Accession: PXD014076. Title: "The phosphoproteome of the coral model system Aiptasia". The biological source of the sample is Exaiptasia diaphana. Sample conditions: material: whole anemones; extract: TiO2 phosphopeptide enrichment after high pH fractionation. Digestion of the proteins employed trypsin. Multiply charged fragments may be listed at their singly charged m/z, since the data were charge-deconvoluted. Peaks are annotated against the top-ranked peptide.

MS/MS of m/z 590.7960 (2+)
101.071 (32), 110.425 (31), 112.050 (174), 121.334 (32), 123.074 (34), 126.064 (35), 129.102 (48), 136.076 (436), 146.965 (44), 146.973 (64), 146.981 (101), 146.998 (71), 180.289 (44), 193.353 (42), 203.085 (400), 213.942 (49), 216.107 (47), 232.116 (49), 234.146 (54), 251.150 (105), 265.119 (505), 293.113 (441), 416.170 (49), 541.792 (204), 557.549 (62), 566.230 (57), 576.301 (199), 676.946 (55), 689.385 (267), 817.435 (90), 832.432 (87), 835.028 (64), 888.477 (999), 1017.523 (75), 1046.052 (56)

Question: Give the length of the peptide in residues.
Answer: The peptide is 10 residues long.

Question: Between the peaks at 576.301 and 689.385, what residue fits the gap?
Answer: The difference is 113.084, which corresponds to leucine or isoleucine (L/I), residue mass 113.084.

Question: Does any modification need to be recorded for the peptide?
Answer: None to report.

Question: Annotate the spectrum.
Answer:
  234.146 y2
  576.301 y5
  689.385 y6
  817.435 y7
  888.477 y8
  1017.523 y9
  293.113 b2
  129.102 y1-H2O
  265.119 a2
  101.071 Q immonium
  136.076 Y immonium

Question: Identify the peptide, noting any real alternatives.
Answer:
1) YEAQIDNLSK, probability 0.99

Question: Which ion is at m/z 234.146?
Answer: Ion y2 is the peak at m/z 234.146: the last 2 residues (SK), charge 1+.

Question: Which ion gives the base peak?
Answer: The annotation at m/z 888.477 is y8, which stands for the last 8 residues (AQIDNLSK), charge 1+.

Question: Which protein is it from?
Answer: Uncharacterized protein (A0A913XCH2), residues 253 to 262 (shared; other genes: 1).

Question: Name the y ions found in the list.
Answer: y2, y5, y6, y7, y8 and y9.